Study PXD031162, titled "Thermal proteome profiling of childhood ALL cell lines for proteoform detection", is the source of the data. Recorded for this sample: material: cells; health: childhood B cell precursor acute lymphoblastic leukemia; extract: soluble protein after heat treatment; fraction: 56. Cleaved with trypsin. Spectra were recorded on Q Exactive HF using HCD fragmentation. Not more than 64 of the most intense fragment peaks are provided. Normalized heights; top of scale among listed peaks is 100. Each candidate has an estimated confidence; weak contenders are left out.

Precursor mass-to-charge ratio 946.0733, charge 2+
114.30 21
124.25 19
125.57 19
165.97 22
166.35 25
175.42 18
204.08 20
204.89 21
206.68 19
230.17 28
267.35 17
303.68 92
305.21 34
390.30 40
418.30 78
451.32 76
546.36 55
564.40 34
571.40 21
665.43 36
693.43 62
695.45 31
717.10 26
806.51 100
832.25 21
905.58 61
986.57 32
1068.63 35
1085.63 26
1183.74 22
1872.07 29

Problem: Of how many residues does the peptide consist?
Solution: Its length is 10 residues.

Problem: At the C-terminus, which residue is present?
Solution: Lysine (K).

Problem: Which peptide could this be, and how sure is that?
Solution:
1. [TMTpro]-IQFLVYQMLK[TMTpro] | almost certain

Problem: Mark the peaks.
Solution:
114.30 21 ?
124.25 19 ?
125.57 19 ?
165.97 22 ?
166.35 25 ?
175.42 18 ?
204.08 20 ?
204.89 21 ?
206.68 19 ?
230.17 28 ?
267.35 17 ?
303.68 92 ?
305.21 34 cleaved tag
390.30 40 a1
418.30 78 b1
451.32 76 y1
546.36 55 b2
564.40 34 y2
571.40 21 ?
665.43 36 a3
693.43 62 b3
695.45 31 y3
717.10 26 ?
806.51 100 b4
832.25 21 ?
905.58 61 b5
986.57 32 y5
1068.63 35 ?
1085.63 26 y6
1183.74 22 ?
1872.07 29 ?

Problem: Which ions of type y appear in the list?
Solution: y1, y2, y3, y5 and y6.

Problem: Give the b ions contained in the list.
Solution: b1, b2, b3, b4 and b5.